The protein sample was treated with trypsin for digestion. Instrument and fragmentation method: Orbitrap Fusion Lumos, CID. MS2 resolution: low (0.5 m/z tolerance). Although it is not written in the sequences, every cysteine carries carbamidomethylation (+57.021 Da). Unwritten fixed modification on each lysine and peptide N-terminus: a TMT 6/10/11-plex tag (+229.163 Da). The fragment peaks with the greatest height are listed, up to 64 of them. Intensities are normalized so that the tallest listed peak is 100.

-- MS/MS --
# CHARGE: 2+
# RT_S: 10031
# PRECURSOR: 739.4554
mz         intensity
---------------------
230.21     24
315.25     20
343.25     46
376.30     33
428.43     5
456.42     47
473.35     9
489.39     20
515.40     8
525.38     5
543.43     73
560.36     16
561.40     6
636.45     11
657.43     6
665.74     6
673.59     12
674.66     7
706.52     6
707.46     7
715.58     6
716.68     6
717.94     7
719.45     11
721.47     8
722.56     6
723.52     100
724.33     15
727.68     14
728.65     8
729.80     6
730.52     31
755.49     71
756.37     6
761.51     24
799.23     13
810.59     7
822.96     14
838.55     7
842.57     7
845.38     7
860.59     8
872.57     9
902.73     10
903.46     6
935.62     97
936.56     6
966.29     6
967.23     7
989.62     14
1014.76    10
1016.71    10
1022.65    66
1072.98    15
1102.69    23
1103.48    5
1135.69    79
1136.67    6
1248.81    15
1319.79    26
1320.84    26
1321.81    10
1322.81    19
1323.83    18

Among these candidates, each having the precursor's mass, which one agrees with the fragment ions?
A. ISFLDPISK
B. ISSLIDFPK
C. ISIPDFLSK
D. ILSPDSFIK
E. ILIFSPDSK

Best fit: D
Ion types: b and y; matched: 6 for A, 5 for B, 10 for C, 15 for D and 7 for E.

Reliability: 0.99
Annotation: a1 (315.25), b1 (343.25), y1 (376.30), a2 (428.43), b2 (456.42), y2 (489.39), a3 (515.40), b3-H2O (525.38), b3 (543.43), y3 (636.45), y4-NH3 (706.52), y4 (723.52), y4 M+1 (724.33), precursor-H2O++ (730.52), b5 (755.49), b5 M+1 (756.37), y5 (838.55), b6 (842.57), y6 (935.62), y6 M+1 (936.56), b7 (989.62), y7 (1022.65), b8 (1102.69), y8 (1135.69), y8 M+1 (1136.67)